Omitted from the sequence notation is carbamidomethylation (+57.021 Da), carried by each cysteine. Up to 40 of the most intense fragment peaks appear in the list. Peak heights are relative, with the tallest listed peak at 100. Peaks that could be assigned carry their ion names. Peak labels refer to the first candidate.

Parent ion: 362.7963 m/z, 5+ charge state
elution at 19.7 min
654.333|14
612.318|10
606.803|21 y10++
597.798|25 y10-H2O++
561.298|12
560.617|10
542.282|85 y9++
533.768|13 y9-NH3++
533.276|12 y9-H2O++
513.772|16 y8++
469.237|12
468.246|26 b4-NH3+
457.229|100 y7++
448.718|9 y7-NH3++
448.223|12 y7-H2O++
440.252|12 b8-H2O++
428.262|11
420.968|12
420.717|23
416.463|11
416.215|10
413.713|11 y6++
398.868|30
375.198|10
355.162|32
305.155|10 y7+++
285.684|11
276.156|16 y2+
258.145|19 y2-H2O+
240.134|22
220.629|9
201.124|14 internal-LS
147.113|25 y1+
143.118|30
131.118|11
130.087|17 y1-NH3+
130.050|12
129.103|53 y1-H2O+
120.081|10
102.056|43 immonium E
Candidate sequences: {"LQKDLEGLSQRHEEK": "99%"}
Modified residues: none
Theoretical neutral mass: 1808.9381 Da
Precursor error: +3.9 ppm
Matched intensity: 64%
Bond coverage: 7 of 14
Taxon: Homo sapiens
Neutral mass: 1808.945 Da
Residues the ladder does not order: L1-L5, Q10-E13

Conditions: Sample from Homo sapiens. The sample: strain: HUVEC; material: endothelial cell lysate immunoprecipitate; treatment: VEGF; time: 60 min; method: nanoLC-MS/MS Q Exactive, label-free DDA. Digestion of the proteins employed trypsin. Note that fragmentation was by HCD.